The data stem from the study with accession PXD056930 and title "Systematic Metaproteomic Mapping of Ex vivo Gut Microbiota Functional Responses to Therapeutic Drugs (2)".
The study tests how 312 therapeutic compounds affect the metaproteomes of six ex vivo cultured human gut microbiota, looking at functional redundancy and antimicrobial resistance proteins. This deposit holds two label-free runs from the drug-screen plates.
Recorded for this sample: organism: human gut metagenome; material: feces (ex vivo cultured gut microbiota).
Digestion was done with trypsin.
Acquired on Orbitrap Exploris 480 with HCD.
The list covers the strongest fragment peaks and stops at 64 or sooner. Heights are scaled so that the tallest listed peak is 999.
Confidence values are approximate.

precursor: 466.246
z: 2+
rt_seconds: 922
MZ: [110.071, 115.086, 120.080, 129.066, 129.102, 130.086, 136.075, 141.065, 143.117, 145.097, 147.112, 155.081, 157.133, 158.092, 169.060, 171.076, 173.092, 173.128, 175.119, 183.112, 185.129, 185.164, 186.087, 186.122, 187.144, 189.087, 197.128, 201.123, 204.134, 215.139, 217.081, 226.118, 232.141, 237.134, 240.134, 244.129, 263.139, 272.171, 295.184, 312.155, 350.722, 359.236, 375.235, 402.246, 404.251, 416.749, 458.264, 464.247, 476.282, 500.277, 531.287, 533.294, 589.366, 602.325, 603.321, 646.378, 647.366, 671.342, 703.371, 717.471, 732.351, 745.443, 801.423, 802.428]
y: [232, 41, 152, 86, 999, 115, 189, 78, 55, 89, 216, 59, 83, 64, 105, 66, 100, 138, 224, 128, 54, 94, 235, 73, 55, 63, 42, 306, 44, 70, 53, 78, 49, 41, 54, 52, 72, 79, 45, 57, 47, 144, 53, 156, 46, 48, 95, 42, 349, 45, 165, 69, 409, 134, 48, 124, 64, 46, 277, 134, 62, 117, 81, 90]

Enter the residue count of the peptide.
Number of residues: 9.

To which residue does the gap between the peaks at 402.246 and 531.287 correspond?
The gap amounts to 129.041; the matching residue is glutamate (E) at residue mass 129.043.

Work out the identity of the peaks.
m/z 175.12: y1
m/z 232.14: y2
m/z 402.25: y4
m/z 531.29: y5
m/z 602.33: y6
m/z 703.37: y7
m/z 158.09: y1-NH3
m/z 312.16: b3-H2O
m/z 201.12: a2

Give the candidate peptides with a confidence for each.
1) EVTAEGIGR (very strong)

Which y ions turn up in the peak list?
y1, y2, y4, y5, y6 and y7.

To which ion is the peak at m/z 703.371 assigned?
mz=703.371; ion=y7; description=the last 7 residues (TAEGIGR), charge 1+

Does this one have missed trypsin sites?
None were missed.